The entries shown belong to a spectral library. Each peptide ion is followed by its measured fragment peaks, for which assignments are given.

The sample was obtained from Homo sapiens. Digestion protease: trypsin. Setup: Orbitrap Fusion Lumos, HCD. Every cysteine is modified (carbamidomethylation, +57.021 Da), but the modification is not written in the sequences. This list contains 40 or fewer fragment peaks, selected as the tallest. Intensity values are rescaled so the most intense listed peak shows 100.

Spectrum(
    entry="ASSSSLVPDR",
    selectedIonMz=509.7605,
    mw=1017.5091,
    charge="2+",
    Mz=[120.080,129.102,130.086,131.081,136.076,143.117,147.113,149.131,159.075,173.128,175.119,185.164,199.181,201.122,226.154,227.175,242.151,251.149,310.177,343.188,387.198,463.273,481.331,486.269,500.254,500.762,503.264,504.270,556.288,599.349,605.298,686.384,692.320,707.861,708.381,713.436,773.413,789.392,791.387,860.445],
    RelativeIntensity=[13,100,19,10,32,11,36,9,13,9,40,14,45,15,9,40,10,14,10,18,46,15,21,28,17,23,9,9,10,20,10,18,43,9,10,9,21,11,66,18],
    ion=["","","","a2","","","","","b2","","y1","","","","","","","","","","y3","","","y4","","","","","","y5","","y6","","","","","y7","","","y8"]
)
Certainty: almost certain, 99%

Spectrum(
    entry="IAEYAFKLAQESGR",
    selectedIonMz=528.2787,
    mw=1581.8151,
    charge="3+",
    Mz=[120.081,129.102,130.085,136.076,143.117,147.113,157.133,167.085,175.119,177.102,185.128,185.164,199.180,226.154,227.175,244.164,448.216,518.285,518.783,552.629,552.967,553.802,567.308,573.963,574.298,623.855,635.331,642.349,647.305,671.373,680.389,690.852,699.853,735.371,760.392,811.915,828.435,860.440,860.942,888.489],
    RelativeIntensity=[78,92,22,54,20,41,100,44,31,43,61,16,32,17,15,16,16,20,21,20,23,20,28,57,88,14,44,15,33,15,22,24,69,85,46,14,20,40,57,16],
    ion=["imm F","","","imm Y","","","a2","","y1","","b2","","","","","","y4","y9^2+","y9^2+ M+1","","","y10^2+","","","","","y11^2+","","y6","","","y12-18^2+","y12^2+","y13^2+","y7","","","","","y8"]
)
Certainty: almost certain, 99%

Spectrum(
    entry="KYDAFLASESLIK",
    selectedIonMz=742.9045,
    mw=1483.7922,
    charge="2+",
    Mz=[120.081,129.102,130.085,136.076,143.118,147.113,159.091,167.085,170.059,173.128,175.119,185.164,216.097,260.195,292.165,298.152,407.190,625.296,638.989,642.349,684.394,689.336,733.899,734.394,738.373,747.425,756.452,774.375,809.414,820.401,860.506,925.981,957.983,1007.577,1078.615,1094.506,1112.522,1193.639,1225.617,1356.708],
    RelativeIntensity=[29,100,14,34,10,35,10,31,10,11,28,10,10,15,12,9,15,14,23,10,11,10,9,25,15,36,9,10,11,11,28,33,33,25,23,14,15,47,18,37],
    ion=["imm F","y1-18","y1-17","imm Y","","y1","","","","","","","","y2","b2","","b3","b5","","","","","precursor-18^2+","precursor-17^2+","b6","y7","","","b7","","y8","","","y9","y10","b10-18","b10","y11","b11","y12"]
)
Certainty: almost certain, 99%